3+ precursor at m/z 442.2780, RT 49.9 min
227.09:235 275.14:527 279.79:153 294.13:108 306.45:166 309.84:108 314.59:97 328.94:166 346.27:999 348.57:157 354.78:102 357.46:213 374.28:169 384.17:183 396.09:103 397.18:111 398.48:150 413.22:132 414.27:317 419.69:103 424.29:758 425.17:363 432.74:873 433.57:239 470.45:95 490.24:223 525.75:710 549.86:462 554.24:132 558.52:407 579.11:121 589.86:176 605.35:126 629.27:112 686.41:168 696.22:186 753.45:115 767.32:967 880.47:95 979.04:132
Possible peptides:
  IIALDLGALVAGAK (prob. 99%)
Chemical formula: C61H109N15O17
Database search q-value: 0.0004
Protein: Chaperone protein ClpB (clpB, A0ABY6HJ26)
Location: 242-255
Organism: Acetobacterium wieringae
Fragment matches: 275.14 (y3+), 346.27 (y4+), 558.52 (y6+), 279.79 (y6++), 629.27 (y7+), 686.41 (y8+), 549.86 (y12++), 227.09 (b2+), 696.22 (b7+), 348.57 (b7++), 767.32 (b8+), 384.17 (b8++), 880.47 (b9+), 490.24 (b10++), 525.75 (b11++), 554.24 (b12++), 589.86 (b13++)

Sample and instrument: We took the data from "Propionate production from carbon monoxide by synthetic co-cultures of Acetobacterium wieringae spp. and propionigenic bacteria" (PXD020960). Species listed for the study: Acetobacterium wieringae and Anaerotignum neopropionicum DSM 3847. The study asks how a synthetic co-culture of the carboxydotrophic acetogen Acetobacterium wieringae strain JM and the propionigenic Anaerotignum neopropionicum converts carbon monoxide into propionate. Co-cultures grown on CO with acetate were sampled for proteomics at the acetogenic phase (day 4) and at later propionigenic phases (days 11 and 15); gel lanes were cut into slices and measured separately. Conditions of this sample: strain: Acetobacterium wieringae strain JM + Anaerotignum neopropionicum DSM 3847; material: cell pellet; treatment: carbon monoxide with 20 mM acetate; medium: basal medium with 1 mM formate, 0.1 g/L yeast extract, 20 mM acetate, CO/N2/CO2 (50:30:20) headspace; time: day 15; extract: SDS lysate, in-gel trypsin digest; fraction: gel slice 1. Proteins were cut into peptides with trypsin. Spectra were recorded on LTQ Orbitrap using CID fragmentation. The fragment scans are low resolution (about ±0.5 m/z).